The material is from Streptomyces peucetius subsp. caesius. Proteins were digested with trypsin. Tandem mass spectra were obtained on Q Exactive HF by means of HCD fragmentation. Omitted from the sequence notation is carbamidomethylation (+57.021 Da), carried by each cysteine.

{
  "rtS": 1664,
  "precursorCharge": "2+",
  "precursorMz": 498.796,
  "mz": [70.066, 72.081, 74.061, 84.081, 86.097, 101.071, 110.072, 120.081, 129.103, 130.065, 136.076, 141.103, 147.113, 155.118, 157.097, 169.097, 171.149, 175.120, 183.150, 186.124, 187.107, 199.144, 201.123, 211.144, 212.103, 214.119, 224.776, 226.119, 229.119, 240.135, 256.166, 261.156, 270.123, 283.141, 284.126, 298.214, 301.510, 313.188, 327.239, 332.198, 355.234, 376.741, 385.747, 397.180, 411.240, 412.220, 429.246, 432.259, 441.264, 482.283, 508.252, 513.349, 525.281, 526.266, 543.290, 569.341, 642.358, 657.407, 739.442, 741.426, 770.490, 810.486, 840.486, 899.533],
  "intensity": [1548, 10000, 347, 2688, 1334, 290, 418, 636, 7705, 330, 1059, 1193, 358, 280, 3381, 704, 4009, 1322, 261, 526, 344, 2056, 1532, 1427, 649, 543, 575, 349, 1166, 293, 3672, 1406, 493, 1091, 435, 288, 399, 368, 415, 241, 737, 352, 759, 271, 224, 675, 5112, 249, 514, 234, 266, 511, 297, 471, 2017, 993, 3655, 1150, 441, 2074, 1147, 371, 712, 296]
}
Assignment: GVVVVNPANK
How sure: 99%
Modified residues: none; Molecular formula: C44H77N13O13; Monoisotopic mass: 995.5764 Da; Organism: Streptomyces peucetius; Measured neutral mass: 995.577 Da; Residues whose order the peaks leave open: G1-V2, P7-A8
Identified fragments: 147.113 [y1], 261.156 [y2], 429.246 [y4], 543.290 [y5], 642.358 [y6], 741.426 [y7], 157.097 [b2], 256.166 [b3], 355.234 [b4], 412.220 [y4-17], 526.266 [y5-17], 129.103 [a2], 327.239 [a4], 141.103 [internal PA-28], 169.097 [internal PA], 171.149 [internal VV-28], 186.124 [internal VN-28], 199.144 [internal VV], 212.103 [internal NP], 214.119 [internal VN], 283.141 [internal NPA], 298.214 [internal VVV], 313.188 [internal VVN], 397.180 [internal NPAN], 70.066 [imm P], 72.081 [imm V], 84.081 [imm K-17]